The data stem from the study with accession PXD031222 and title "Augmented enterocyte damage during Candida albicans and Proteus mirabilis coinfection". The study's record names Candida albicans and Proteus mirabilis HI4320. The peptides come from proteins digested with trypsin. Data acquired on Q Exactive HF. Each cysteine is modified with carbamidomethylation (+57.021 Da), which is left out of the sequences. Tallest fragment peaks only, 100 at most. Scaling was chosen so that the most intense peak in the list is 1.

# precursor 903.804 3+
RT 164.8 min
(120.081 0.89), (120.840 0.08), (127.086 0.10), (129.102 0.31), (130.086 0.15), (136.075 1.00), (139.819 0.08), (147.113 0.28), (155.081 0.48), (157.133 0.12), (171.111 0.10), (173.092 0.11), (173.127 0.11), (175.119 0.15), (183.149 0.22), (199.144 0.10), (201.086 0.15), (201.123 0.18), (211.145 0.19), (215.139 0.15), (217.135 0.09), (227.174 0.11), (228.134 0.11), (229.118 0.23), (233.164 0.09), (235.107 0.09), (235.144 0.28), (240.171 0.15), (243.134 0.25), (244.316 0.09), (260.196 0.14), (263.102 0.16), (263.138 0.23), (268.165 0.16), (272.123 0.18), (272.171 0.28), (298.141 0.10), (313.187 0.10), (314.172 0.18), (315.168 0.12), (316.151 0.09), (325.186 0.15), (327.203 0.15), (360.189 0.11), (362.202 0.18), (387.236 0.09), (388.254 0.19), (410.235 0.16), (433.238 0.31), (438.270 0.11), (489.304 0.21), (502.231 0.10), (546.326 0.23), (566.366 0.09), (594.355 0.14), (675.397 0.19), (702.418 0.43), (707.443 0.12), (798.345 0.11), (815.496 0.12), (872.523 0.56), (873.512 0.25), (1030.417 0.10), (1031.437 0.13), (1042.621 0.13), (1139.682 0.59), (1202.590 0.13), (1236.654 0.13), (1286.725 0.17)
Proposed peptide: VYPIAQCNNSYIFPGIGLGVIASGAK [90%]
Calculated monoisotopic mass: 2708.3996 Da | Intensity explained: 60% | Backbone bonds with an ion: 12 of 25 | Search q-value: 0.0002 | From protein: NAD-dependent malic enzyme (maeA, B4ESY2) | Neutral mass: 2708.390 Da | Residues whose order the peaks leave open: V1-Y2, I4-I12, G15-I16, G19-V20, S23-A25
Peak assignments:
immonium F: 120.081
PG-CO internal: 127.086
y1-H2O: 129.102
y1-NH3: 130.086
immonium Y: 136.075
y1: 147.113
PG internal: 155.081
GI internal: 171.111
y4-NH3(2+): 173.092
PI-CO internal: 183.149
y2-NH3: 201.123
PI internal: 211.145
GIG internal: 228.134
a2: 235.144
b2: 263.138
PGI internal: 268.165
IAQ internal: 313.187
PGIG internal: 325.186
GLGV internal: 327.203
b3: 360.189
y4: 362.202
y5: 433.238
PGIGL internal: 438.270
y6: 546.326
y8: 702.418
y9: 815.496
y10: 872.523
y12: 1042.621
y13: 1139.682
y14: 1286.725